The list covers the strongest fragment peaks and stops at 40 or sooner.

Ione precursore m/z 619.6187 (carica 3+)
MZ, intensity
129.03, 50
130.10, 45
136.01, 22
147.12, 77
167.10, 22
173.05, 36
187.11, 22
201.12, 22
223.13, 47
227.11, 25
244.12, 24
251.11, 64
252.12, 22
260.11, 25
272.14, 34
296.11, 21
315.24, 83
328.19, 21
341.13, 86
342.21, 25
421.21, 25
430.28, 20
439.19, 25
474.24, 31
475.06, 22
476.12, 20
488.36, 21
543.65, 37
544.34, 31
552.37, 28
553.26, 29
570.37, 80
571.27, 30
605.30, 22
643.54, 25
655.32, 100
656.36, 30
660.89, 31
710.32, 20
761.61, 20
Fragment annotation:
* 129.03 = y1-18
* 147.12 = y1
* 201.12 = y2-17
* 223.13 = a2
* 251.11 = b2
* 315.24 = y3
* 328.19 = y6(2+)
* 421.21 = b4-18
* 430.28 = y4
* 439.19 = b4
* 488.36 = b10-98(2+)
* 553.26 = b11-98(2+)
* 605.30 = b6-18
* 655.32 = y6
* 656.36 = y6 13C
* 710.32 = b7
Candidate sequences: {"HLSTPSSVS(ph)PEPQDPAK": "strong, 90%"}
Chemical formula: C76H122N21O31P; Theoretical neutral mass: 1855.8353 Da; Mass error: -0.6 ppm; Source protein: Rho guanine nucleotide exchange factor 12 (Arhgef12, Q8R4H2); Residues: 629-645

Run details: Sample: Mus musculus. Data were collected on Orbitrap Fusion Lumos. MS2 resolution: low (0.5 m/z tolerance).